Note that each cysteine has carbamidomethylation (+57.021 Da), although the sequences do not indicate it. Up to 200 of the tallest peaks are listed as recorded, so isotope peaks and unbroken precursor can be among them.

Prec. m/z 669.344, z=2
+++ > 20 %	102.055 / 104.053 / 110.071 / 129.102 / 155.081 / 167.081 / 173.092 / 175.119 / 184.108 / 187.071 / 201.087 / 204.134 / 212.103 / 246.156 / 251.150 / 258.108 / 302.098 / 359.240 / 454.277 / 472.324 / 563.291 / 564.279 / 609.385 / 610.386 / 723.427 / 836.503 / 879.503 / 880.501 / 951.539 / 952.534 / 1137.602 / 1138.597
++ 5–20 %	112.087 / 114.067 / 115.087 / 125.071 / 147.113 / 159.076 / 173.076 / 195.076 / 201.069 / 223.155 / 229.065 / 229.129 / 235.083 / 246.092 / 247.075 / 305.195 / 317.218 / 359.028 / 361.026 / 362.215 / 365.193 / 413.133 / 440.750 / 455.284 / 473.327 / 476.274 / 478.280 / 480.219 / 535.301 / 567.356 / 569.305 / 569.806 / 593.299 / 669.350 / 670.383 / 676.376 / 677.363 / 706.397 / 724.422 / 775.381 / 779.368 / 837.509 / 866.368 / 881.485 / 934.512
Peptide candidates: {"AEGEDLNHIIAR": "99%"}
Modifications: none; Bond coverage: 10 of 11; Order not fixed by the main ion series: A1-E2
Peak labels:
173.092 a2
723.427 y6
609.385 y5
201.087 b2
359.240 y3
175.119 y1
472.324 y4
1137.602 y10
836.503 y7
951.539 y8
246.156 y2
110.071 H immonium
102.055 E immonium
302.098 int(GED)
251.150 int(HI)
1138.597 y10 iso1
258.108 b3
187.071 int(EG)
610.386 y5 iso1
365.193 int(LNH)
837.509 y7 iso1
569.305 y10++
223.155 int(HI-CO)
706.397 y6-NH3
476.274 y8++
159.076 int(EG-CO)
112.087 R-NH3 immonium
866.368 b8
934.512 y8-NH3
478.280 int(LNHI)
362.215 y6++
569.806 y10++ iso1
480.219 int(DLNH)
229.129 y2-NH3
473.327 y4 iso1

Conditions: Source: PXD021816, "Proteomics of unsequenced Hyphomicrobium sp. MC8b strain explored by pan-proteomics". Sample organism: Hyphomicrobium sp. MC8b. Cell pellets lysed in LDS buffer with bead beating; short SDS-PAGE, single gel band in-gel trypsin digestion; nanoLC C18 90-min gradient on Q Exactive HF, Top20 data-dependent HCD, label-free quantification. Conditions of this sample: strain: MC8b; material: cells; medium: mineral minimal medium; time: exponential phase; genome: PRJEB40967. Enzymatic digestion was performed using trypsin. These spectra were measured on Q Exactive HF.